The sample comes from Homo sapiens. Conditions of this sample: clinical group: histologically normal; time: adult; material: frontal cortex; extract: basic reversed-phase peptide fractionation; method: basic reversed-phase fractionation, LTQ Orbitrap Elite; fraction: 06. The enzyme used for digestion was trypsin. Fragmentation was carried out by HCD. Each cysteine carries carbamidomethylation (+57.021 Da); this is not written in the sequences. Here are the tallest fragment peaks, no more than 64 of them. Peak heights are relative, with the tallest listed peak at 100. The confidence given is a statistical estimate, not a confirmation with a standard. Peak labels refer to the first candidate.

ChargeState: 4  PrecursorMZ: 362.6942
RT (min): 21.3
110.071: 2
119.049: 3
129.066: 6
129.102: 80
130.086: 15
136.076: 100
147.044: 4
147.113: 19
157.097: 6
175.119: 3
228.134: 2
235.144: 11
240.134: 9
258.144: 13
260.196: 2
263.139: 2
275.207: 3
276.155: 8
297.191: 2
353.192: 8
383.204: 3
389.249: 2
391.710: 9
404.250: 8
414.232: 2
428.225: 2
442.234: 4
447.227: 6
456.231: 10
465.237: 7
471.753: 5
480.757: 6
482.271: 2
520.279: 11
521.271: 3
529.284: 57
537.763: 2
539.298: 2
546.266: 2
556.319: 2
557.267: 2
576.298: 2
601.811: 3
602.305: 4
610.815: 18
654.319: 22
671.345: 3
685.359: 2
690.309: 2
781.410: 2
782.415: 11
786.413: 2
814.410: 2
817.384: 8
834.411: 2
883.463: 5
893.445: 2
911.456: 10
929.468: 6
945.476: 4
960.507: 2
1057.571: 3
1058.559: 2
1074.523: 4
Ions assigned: 147.113 is y1 +K, 276.155 is y2 +E, 404.250 is y3 +K, 576.298 is y5 +GD, 960.507 is y8 +ERV, 480.757 is y8++, 1057.571 is y9 +P, 529.284 is y9++, 353.192 is y9+++, 610.815 is y10++ +Y, 129.066 is b2 +AG, 228.134 is b3 +V, 129.102 is y1-H2O, 130.086 is y1-NH3, 258.144 is y2-H2O, 471.753 is y8-H2O++, 520.279 is y9-H2O++, 601.811 is y10-H2O++, 602.305 is y10-NH3++, 428.225 is b8-NH3++, 157.097 is internal-GV, 235.144 is internal-VY-CO, 263.139 is internal-VY, 383.204 is internal-PER, 482.271 is internal-PERV, 546.266 is internal-YPER, 654.319 is internal-PERVGD, 136.076 is Imm-Y
Matches: {"AGVYPERVGDKEK": 0.99}
Mods: none
Formula: C63H102N18O21
Calculated mass: 1446.7467 Da
Bond coverage: 8 of 12
Source protein: Dynamin-1 (DNM1, Q05193)
Organism: Homo sapiens
Residues whose order the peaks leave open: A1-G2, E6-V8, G9-D10